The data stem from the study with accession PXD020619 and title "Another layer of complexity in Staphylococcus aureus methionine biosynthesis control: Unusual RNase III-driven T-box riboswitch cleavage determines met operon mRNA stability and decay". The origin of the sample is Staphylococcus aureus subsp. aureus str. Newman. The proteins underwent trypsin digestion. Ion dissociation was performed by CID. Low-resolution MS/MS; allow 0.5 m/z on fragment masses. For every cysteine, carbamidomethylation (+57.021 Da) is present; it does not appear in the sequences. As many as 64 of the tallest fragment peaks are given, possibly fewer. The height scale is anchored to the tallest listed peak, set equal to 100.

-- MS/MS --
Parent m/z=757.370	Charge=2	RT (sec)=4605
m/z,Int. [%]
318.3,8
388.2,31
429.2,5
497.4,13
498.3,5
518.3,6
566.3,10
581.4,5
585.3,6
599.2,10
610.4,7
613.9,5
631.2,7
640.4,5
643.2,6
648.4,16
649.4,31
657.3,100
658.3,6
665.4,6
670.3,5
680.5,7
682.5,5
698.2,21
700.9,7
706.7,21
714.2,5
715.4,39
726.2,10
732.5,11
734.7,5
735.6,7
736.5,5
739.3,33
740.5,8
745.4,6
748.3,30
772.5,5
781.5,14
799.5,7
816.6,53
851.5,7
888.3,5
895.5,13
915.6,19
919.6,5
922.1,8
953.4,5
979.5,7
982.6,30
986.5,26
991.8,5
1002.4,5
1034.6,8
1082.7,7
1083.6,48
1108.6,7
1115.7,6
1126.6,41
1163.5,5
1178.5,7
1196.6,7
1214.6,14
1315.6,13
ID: TPTMTSYTLAEYK(+8.01)
Posterior probability: 0.50
Alternative assignments: TPTMTSYTIAEYK(+8.01) - 0.50
I/L variants: identical fragment masses.
Observed mass: 1512.725 Da
Assigned peaks (first sequence):
1083.6,y9
715.4,y6-NH3
649.4,y11-H2O++
982.6,y8
748.3,parent-H2O++
706.7,y12++
1214.6,y10
895.5,y7
1315.6,y11
732.5,y6
318.3,y2
518.3,y4